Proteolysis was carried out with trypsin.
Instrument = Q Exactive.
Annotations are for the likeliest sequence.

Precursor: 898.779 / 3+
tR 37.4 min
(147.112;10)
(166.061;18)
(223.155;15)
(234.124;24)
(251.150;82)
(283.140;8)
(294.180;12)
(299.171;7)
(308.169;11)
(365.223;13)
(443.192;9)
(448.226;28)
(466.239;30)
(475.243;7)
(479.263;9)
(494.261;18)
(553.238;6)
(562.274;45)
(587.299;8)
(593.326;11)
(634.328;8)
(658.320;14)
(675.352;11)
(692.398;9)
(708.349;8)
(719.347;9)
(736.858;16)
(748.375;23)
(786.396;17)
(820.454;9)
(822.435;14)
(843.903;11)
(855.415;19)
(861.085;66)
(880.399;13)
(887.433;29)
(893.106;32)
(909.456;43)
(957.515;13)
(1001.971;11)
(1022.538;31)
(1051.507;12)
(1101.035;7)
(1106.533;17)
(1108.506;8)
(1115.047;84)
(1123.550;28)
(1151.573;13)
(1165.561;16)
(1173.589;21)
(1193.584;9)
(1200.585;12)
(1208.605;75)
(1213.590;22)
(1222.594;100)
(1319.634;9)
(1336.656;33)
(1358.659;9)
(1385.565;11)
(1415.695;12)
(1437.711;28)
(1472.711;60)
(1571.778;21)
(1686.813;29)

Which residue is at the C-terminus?
K = lysine.

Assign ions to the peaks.
y(24)^2 = 1222.59, y(21)^2 = 1115.05, b(2) = 251.15, y(25)^3 = 861.09, y(14) = 1472.71, b(11)^2 = 562.27, b(14) = 1336.66, precursor-NH3^3 = 893.11, b(5) = 466.24, y(16) = 1686.81, b(9)^2 = 448.23, b(11) = 1123.55, b(8) = 748.38, y(24)-H2O^2 = 1213.59, y(10) = 1173.59, y(15) = 1571.78, y(4) = 494.26, b(11)-NH3 = 1106.53, y(15)^2 = 786.40, y(14)^2 = 736.86, b(23)^2 = 1165.56, a(2) = 223.16, internal PANFLD = 658.32, y(8) = 957.52, y(3) = 365.22, y(13) = 1415.70, y(2) = 294.18, b(21)^2 = 1051.51, b(20)^2 = 1001.97, y(5) = 593.33, y(16)^2 = 843.90, b(3) = 308.17, y(1) = 147.11, y(8)^2 = 479.26, b(14)-NH3 = 1319.63, y(12) = 1358.66, y(7) = 820.45, y(6) = 692.40, y(13)^2 = 708.35, b(7) = 634.33, y(10)^2 = 587.30, internal PAN = 283.14, b(22)^2 = 1101.04

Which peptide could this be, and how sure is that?
LHGGTPANFLDVGGNASEHQVVEAFK
Confidence: almost certain
Looks chimeric with: GSGSATQGEISFISWNR (2+, m/z 898.93): y(3) = 475.24, y(5) = 675.35, y(7) = 909.46, y(8) = 1022.54, y(10) = 1208.61, y(12) = 1437.71